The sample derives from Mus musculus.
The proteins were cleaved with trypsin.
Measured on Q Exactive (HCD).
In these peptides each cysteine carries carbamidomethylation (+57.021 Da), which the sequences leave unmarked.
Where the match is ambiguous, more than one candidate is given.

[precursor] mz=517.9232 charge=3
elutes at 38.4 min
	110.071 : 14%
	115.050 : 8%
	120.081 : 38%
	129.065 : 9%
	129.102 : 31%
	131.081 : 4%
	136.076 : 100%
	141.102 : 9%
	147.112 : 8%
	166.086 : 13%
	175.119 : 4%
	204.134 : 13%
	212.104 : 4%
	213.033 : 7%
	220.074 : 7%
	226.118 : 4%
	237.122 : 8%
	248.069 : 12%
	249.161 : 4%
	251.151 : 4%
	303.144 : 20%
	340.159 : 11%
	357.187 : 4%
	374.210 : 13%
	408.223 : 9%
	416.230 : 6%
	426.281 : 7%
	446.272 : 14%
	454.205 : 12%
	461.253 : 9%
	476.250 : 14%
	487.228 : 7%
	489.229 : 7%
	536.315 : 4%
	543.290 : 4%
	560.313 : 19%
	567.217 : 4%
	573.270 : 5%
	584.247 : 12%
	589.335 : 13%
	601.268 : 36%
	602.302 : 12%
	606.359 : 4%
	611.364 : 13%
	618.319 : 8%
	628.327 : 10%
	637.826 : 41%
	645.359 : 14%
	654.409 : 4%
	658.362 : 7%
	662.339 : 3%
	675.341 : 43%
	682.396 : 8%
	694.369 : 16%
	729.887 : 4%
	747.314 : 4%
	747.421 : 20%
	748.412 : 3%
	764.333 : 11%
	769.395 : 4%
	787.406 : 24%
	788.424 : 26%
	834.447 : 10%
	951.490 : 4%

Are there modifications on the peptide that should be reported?
Yes, this peptide carries a diglycine remnant of ubiquitin on K10.

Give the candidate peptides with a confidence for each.
NPQNFYLDNK[GG]GK
Confidence in the match: secure

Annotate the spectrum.
F immonium = 120.081, y1-H2O = 129.102, Y immonium = 136.076, y1 = 147.112, y2 = 204.134, b2 = 212.104, PQ internal = 226.118, b3 = 340.159, NK[GG] internal = 357.187, y3 = 446.272, b4 = 454.205, y7++ = 476.250, PQNF internal = 487.228, y4-NH3 = 543.290, y4 = 560.313, b5-NH3 = 584.247, b5 = 601.268, y5 = 675.341, b6-NH3 = 747.314, b6 = 764.333, y6 = 788.424, y7 = 951.490